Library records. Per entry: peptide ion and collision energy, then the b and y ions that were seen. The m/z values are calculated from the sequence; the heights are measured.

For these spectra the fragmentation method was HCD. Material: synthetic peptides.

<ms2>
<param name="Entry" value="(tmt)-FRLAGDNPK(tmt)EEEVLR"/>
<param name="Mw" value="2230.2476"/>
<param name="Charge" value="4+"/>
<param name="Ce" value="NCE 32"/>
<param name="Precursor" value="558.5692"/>
<mz>175.119 267.173 288.203 323.716 359.234 377.239 387.271 387.745 410.241 445.258 448.256 486.626 502.280 516.314 529.640 550.806 566.332 572.654 614.859 615.668 619.013 645.357 648.691 671.880 686.386 729.393 757.904 774.399 793.423 849.965 858.478 889.509 922.999 972.533 1003.552</mz>
<rel>41 14 2 2 2 2 14 2 6 100 1 9 21 18 21 2 4 24 41 69 1 8 45 67 40 4 11 7 6 6 1 2 6 3 1</rel>
<label>"y1" "b2(2+)" "y2" "b3(2+)" "b4(2+)" "b1" "y3" "b5(2+)" "y8(3+)" "b6(2+)" "y9(3+)" "b9(3+)" "b7(2+)" "y4" "b10(3+)" "b8(2+)" "y7(2+)" "b11(3+)" "y8(2+)" "b12(3+)" "y14(3+)" "y5" "b13(3+)" "y9(2+)" "b14(3+)" "y10(2+)" "y11(2+)" "y6" "y12(2+)" "y13(2+)" "b11(2+)" "b6" "b12(2+)" "b13(2+)" "b7"</label>
</ms2>

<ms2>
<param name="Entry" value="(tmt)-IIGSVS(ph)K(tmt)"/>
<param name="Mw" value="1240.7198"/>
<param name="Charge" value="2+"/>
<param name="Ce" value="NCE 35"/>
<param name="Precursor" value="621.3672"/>
<mz>343.254 376.276 456.338 513.360 543.274 600.392 699.460 899.480</mz>
<rel>100 72 49 12 3 24 9 7</rel>
<label>"b1" "y1" "b2" "b3" "y2" "b4" "b5" "y6"</label>
</ms2>

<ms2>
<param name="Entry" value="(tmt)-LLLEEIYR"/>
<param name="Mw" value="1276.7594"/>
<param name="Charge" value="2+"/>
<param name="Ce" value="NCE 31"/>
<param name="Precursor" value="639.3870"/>
<mz>175.119 338.182 343.254 451.266 456.338 569.422 580.309 698.465 709.352 822.436 827.508 935.520 940.592 1103.655</mz>
<rel>59 6 52 44 29 25 38 45 17 30 100 64 60 29</rel>
<label>"y1" "y2" "b1" "y3" "b2" "b3" "y4" "b4" "y5" "y6" "b5" "y7" "b6" "b7"</label>
</ms2>

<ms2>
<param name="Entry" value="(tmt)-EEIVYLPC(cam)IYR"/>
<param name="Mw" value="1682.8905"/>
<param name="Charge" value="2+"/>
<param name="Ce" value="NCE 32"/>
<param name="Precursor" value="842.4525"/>
<mz>175.119 338.182 359.213 451.266 488.255 601.339 700.408 708.350 821.434 863.471 976.555 984.497 1083.566 1196.650 1233.639 1325.692 1346.723 1509.786</mz>
<rel>50 7 50 5 93 67 87 54 37 93 100 66 64 47 13 47 5 13</rel>
<label>"y1" "y2" "b1" "y3" "b2" "b3" "b4" "y5" "y6" "b5" "b6" "y7" "y8" "y9" "b8" "y10" "b9" "b10"</label>
</ms2>

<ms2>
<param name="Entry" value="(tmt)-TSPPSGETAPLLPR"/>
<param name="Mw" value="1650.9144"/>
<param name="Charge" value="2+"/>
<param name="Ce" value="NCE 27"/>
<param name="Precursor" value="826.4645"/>
<mz>175.119 272.172 331.218 385.256 418.250 515.303 569.317 595.393 617.843 661.359 666.430 699.387 756.409 767.477 885.452 953.541 986.499 1040.573 1057.536 1137.626 1234.679 1267.673 1321.711 1380.757</mz>
<rel>5 20 53 6 100 2 3 14 49 4 7 4 2 19 13 5 3 5 14 14 40 5 17 4</rel>
<label>"y1" "y2" "b1" "y3" "b2" "b3" "y11(2+)" "y5" "y12(2+)" "y13(2+)" "y6" "b5" "b6" "y7" "b7" "y9" "b8" "y10" "b9" "y11" "y12" "b11" "y13" "b12"</label>
</ms2>

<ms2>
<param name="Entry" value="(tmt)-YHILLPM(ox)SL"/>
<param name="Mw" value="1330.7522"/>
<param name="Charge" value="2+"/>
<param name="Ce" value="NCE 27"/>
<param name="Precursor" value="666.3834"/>
<mz>219.134 366.169 378.734 393.234 435.276 463.222 483.802 530.292 557.320 576.306 600.836 643.377 756.461 869.545</mz>
<rel>2 3 6 2 10 100 5 6 16 10 6 13 29 91</rel>
<label>"y2" "y3" "b4(2+)" "b1" "b5(2+)" "y4" "b6(2+)" "b2" "b7(2+)" "y5" "b8(2+)" "b3" "b4" "b5"</label>
</ms2>

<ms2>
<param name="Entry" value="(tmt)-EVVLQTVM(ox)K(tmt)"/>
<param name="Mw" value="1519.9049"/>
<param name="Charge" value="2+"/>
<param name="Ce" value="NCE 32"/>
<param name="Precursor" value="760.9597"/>
<mz>359.213 376.276 458.281 523.311 557.350 622.380 670.434 723.427 798.492 851.486 899.540 964.570 998.608 1063.638 1162.707</mz>
<rel>73 47 100 27 100 13 80 27 53 27 33 27 27 20 13</rel>
<label>"b1" "y1" "b2" "y2" "b3" "y3" "b4" "y4" "b5" "y5" "b6" "y6" "b7" "y7" "y8"</label>
</ms2>

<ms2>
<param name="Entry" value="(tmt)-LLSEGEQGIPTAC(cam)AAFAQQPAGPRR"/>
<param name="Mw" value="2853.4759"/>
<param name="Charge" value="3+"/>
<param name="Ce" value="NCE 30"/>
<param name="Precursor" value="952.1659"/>
<mz>343.254 456.338 849.928 1043.557 1092.042 1156.641 1200.080 1256.622</mz>
<rel>33 33 33 67 33 100 67 67</rel>
<label>"b1" "b2" "y16(2+)" "b8" "y21(2+)" "b9" "y23(2+)" "y24(2+)"</label>
</ms2>

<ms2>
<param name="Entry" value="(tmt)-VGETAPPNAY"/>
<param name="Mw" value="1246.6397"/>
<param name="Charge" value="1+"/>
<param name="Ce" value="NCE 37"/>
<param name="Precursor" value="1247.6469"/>
<mz>182.081 253.118 329.239 367.161 386.260 464.214 515.303 561.267 616.350 687.387 784.440 995.536 1066.573</mz>
<rel>2 2 25 3 14 25 75 71 100 44 9 5 2</rel>
<label>"y1" "y2" "b1" "y3" "b2" "y4" "b3" "y5" "b4" "b5" "b6" "b8" "b9"</label>
</ms2>